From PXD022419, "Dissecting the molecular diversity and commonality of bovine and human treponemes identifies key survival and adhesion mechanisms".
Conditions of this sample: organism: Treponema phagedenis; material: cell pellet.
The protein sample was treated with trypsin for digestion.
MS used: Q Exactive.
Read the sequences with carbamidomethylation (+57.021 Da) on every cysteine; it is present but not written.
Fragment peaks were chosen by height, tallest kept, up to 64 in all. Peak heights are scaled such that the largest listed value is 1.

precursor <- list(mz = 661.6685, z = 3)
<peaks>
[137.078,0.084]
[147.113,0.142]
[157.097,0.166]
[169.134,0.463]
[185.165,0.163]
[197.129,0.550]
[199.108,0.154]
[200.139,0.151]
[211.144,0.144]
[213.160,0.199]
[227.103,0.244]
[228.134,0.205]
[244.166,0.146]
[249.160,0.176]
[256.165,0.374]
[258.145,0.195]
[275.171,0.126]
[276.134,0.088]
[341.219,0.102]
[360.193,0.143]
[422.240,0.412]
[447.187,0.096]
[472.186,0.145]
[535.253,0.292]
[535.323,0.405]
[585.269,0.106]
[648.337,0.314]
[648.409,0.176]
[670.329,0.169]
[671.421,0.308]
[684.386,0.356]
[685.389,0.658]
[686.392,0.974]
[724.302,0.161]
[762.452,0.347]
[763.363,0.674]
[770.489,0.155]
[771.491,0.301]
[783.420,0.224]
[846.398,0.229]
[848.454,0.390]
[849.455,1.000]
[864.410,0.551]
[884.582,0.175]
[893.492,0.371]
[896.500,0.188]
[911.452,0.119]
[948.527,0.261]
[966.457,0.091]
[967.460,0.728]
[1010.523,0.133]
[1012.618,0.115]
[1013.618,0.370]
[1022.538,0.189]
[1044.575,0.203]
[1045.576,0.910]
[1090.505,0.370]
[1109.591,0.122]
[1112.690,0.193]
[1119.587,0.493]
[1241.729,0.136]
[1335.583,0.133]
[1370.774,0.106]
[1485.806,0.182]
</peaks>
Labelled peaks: 147.11 -> y1 +K | 275.17 -> y2 +Q | 422.24 -> y3 +F | 535.32 -> y4 +L | 648.41 -> y5 +I | 762.45 -> y6 +N | 893.49 -> y7 +M | 1022.54 -> y8 +E | 1119.59 -> y9 +P | 535.25 -> b5 | 648.34 -> b6 +L | 763.36 -> b7 +D | 864.41 -> b8 +T | 1090.51 -> b10 +PE | 1335.58 -> b12 +MN | 258.15 -> y2-NH3 | 846.40 -> b8-H2O | 341.22 -> NIL internal | 472.19 -> PEMN internal | 585.27 -> PEMNI internal
Proposed peptides:
* KGEGYLDTPEMNILFQK, probability 99%
Mods: none; Monoisotopic mass: 1981.9819 Da; Share of listed intensity explained: 32%; Backbone bonds with an ion: 12 of 16; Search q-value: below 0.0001; Residues the ladder does not order: K1-Y5